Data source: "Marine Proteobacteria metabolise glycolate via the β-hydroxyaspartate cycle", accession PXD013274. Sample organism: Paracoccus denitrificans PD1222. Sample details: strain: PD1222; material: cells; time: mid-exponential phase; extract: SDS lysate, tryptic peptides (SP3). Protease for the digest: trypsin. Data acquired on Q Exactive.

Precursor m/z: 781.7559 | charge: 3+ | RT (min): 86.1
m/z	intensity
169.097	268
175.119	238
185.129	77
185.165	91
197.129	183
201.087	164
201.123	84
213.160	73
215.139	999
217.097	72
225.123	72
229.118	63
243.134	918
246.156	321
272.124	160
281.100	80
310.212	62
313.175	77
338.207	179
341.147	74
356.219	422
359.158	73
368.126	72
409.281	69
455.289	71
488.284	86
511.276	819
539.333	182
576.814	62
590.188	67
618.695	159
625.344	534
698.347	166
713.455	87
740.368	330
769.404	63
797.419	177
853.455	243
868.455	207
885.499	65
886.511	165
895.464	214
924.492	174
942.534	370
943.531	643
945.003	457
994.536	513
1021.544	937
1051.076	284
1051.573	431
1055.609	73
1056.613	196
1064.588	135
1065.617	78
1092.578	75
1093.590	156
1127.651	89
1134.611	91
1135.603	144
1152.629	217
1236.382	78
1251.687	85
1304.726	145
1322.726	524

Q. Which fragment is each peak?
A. 175.119 is y1 +R, 246.156 is y2 +A, 488.284 is y4 +LE, 625.344 is y5 +H, 313.175 is y5++, 740.368 is y6 +D, 853.455 is y7 +L, 924.492 is y8 +A, 1021.544 is y9 +P, 511.276 is y9++, 1092.578 is y10 +A, 895.464 is y16++, 945.003 is y17++ +V, 994.536 is y18++ +V, 1051.076 is y19++ +L, 243.134 is b2 +EL, 356.219 is b3 +L, 455.289 is b4 +V, 1152.629 is b10, 576.814 is b10++, 1251.687 is b11 +V, 1322.726 is b12 +A, 225.123 is b2-H2O, 338.207 is b3-H2O, 1134.611 is b10-H2O, 1135.603 is b10-NH3, 1304.726 is b12-H2O, 215.139 is a2, 169.097 is internal-AP, 185.129 is internal-AL, 185.165 is internal-LV-CO, 201.087 is internal-EA, 201.123 is internal-VT, 213.160 is internal-LV, 229.118 is internal-LD, 1051.573 is y19++ M+1

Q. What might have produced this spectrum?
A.
* ELLVVTRPEDVAPALDHLEAR [90%]

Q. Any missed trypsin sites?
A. None.

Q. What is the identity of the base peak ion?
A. You are looking at a2 at m/z 215.139, which corresponds to the first 2 residues (EL), charge 1+, minus CO.